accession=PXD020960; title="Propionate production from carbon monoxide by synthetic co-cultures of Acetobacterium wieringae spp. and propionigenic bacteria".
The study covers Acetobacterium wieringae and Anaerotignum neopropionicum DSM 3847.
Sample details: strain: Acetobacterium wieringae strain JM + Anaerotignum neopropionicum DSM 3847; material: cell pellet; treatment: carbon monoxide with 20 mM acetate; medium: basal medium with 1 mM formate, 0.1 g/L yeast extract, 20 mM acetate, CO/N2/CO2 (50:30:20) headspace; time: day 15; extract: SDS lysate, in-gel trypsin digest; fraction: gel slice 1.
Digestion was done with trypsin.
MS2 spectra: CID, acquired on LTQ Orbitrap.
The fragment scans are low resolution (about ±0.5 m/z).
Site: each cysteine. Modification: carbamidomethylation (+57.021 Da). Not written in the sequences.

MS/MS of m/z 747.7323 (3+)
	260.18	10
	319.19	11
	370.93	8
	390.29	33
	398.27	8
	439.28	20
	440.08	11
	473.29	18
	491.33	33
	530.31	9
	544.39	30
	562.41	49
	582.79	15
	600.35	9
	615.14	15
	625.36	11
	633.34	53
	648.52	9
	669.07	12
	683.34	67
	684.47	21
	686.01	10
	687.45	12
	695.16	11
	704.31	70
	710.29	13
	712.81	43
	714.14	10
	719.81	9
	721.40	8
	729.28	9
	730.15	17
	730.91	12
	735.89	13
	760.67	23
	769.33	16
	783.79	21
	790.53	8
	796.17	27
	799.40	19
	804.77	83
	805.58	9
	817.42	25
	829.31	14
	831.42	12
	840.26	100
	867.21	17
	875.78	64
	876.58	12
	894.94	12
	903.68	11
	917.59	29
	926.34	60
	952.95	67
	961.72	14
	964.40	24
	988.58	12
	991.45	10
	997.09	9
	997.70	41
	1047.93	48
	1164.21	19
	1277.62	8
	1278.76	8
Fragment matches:
  840.26 b15++
  804.77 b14++
  704.31 y8+
  875.78 b16++
  926.34 b17++
  633.34 y7+
  562.41 y6+
  1047.93 b20++
  712.81 b12++
  997.70 b19++
  390.29 y4+
  491.33 y5+
  917.59 b17-H2O++
  817.42 y9+
  964.40 y10+
  799.40 y9-H2O+
  473.29 y5-H2O+
  769.33 b13++
  582.79 b10++
  710.29 y14++
  831.42 b15-H2O++
  988.58 b19-H2O++
  319.19 y3+
  1277.62 b11+
Likeliest peptide: ATYTQEQVDKIFLAAATAATK
Conf.: 99%
Modifications: none
Molecular formula: C100H161N25O33
Calculated monoisotopic mass: 2240.1689 Da
Intensity explained: 58%
Species: Anaerotignum neopropionicum
Measured neutral mass: 2240.175 Da
Residues the ladder does not order: A1-Q7, V8-K10